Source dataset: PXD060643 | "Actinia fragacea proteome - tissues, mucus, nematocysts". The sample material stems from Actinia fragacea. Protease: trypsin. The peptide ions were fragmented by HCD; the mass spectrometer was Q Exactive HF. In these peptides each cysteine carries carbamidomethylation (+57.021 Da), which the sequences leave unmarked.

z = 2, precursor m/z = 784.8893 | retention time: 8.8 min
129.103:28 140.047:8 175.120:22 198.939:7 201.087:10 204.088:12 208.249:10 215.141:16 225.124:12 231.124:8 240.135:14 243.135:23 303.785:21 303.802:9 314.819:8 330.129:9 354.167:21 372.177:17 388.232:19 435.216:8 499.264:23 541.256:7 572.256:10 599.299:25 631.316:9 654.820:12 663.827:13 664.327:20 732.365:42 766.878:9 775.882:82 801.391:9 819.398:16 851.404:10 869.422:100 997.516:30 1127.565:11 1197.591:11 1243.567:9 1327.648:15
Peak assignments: {"175.120": "y1 +R", "388.232": "y3 +VN", "631.316": "y5 +NE", "732.365": "y6 +T", "869.422": "y7 +H", "435.216": "y7++", "997.516": "y8 +K", "499.264": "y8++", "1197.591": "y10 +AE", "599.299": "y10++", "663.827": "y11++ +E", "243.135": "b2 +EL", "372.177": "b3 +E", "572.256": "b5 +AE", "851.404": "y7-H2O", "654.820": "y11-H2O++", "225.124": "b2-H2O", "354.167": "b3-H2O", "819.398": "b7-H2O", "215.141": "a2", "775.882": "precursor-H2O++", "201.087": "internal EA", "330.129": "internal EAE", "664.327": "y11++ 13C"}
Call: ELEAEKHTNEVNR
Chance of being right: 99%
Elemental formula: C64H105N21O25
Calculated monoisotopic mass: 1567.7590 Da
Share of listed intensity explained: 75%
Backbone bonds with an ion: 8 of 12
Source protein: GRIP and coiled-coil domain-containing protein 2-like (LOC116301995, A0A6P8IJG5)
Position in protein: 1012-1024
Measured neutral mass: 1567.764 Da
Residues whose order the peaks leave open: E1-L2, A4-E5, N9-E10, V11-N12